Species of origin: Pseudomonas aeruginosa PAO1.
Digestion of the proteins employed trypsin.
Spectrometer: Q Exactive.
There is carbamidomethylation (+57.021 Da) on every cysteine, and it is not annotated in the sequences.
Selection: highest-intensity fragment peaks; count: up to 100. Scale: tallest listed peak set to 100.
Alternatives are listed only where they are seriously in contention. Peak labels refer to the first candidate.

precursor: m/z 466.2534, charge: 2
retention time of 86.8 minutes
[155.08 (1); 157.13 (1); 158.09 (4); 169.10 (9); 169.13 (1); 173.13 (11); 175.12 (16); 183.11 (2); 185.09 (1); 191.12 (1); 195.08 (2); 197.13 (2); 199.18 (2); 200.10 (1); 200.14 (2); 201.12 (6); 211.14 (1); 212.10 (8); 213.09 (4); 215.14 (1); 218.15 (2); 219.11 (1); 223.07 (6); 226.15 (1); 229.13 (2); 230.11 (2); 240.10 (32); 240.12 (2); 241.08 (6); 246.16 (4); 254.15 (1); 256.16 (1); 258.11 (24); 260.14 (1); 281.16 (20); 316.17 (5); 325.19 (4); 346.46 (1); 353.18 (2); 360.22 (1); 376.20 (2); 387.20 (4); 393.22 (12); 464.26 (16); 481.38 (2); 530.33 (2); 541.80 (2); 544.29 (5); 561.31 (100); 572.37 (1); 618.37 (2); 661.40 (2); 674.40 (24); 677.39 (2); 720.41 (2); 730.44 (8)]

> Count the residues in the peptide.
The peptide has 8 residues.

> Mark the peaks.
158.09	y_1-NH3
169.10	PA internal
175.12	y_1
191.12	AF-CO internal
211.14	LP internal
219.11	AF internal
229.13	y_2-NH3
230.11	a_2
240.10	b_2-H2O
241.08	b_2-NH3
246.16	y_2
258.11	b_2
281.16	y_5²⁺
316.17	PAF internal
353.18	b_3-H2O
376.20	y_3-NH3
387.20	PAFA internal
393.22	y_3
464.26	y_4
544.29	y_5-NH3
561.31	y_5
674.40	y_6

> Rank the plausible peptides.
EQLPAFAR
Match confidence: almost certain

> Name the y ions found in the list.
y1, y2, y3, y4, y5 and y6.